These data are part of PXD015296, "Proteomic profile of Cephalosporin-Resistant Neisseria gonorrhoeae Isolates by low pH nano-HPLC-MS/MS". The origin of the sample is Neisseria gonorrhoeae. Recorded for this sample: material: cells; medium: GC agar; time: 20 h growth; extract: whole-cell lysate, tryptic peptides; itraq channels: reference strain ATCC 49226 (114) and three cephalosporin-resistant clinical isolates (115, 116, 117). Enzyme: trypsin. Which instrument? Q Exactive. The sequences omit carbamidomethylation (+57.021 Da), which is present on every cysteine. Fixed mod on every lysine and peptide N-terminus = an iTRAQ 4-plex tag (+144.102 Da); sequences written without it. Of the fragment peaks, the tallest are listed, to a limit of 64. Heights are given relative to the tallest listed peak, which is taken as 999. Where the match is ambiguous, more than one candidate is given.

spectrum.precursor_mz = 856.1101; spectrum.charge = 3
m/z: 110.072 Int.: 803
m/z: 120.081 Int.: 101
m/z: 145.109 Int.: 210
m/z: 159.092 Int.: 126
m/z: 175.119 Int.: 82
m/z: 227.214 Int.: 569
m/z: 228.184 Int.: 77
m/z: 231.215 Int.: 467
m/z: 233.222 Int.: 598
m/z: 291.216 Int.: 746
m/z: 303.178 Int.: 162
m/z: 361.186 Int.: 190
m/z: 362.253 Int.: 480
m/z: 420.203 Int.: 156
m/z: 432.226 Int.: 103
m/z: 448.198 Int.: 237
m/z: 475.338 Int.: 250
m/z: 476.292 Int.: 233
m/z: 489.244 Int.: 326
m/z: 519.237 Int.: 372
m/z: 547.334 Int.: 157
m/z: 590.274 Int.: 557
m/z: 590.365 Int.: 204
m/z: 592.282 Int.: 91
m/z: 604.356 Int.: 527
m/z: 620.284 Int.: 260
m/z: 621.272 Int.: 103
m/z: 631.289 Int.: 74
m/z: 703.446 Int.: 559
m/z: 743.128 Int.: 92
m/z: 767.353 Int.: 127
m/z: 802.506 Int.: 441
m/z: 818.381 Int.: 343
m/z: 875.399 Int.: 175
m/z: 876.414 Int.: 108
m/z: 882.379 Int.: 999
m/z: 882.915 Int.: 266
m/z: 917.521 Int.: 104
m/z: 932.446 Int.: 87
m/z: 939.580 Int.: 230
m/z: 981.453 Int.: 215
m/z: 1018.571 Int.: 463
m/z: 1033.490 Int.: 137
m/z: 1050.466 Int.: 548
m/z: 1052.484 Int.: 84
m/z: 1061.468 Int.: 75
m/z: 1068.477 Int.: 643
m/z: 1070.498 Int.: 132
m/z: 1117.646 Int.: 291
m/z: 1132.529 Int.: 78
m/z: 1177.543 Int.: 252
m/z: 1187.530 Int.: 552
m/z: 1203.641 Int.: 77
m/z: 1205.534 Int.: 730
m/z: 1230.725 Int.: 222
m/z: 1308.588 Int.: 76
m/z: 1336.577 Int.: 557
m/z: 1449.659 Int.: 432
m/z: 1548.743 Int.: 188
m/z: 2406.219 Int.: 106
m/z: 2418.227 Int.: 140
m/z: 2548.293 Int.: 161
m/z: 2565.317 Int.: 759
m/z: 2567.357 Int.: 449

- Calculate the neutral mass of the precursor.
  M = (m/z − 1.00728) × 3 = 2565.308 Da.

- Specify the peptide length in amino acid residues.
  22 residues long.

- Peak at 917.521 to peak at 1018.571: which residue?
  The residue matching the gap of 101.050 is threonine (T), residue mass 101.048.

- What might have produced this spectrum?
  TDAGMFDVSHMLVTDVVGANAK (good, 90%)

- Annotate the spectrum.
  Imm-H (110.072) | Imm-F (120.081) | whole tag (145.109) | y1 (291.216) | b2 (361.186) | y2 (362.253) | b3 (432.226) | y3 (476.292) | b4 (489.244) | y4 (547.334) | y5 (604.356) | b5 (620.284) | b6 (767.353) | y7 (802.506) | b7 (882.379) | b15^2 (882.915) | y8 (917.521) | b16^2 (932.446) | b8 (981.453) | y9 (1018.571) | b9-H2O (1050.466) | b9 (1068.477) | y10 (1117.646) | a10 (1177.543) | b10-H2O (1187.530) | b10 (1205.534) | y11 (1230.725) | a11 (1308.588) | b11 (1336.577) | b12 (1449.659) | b13 (1548.743)

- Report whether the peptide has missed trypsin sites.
  No missed cleavages.

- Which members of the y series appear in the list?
  y1, y2, y3, y4, y5, y7, y8, y9, y10 and y11.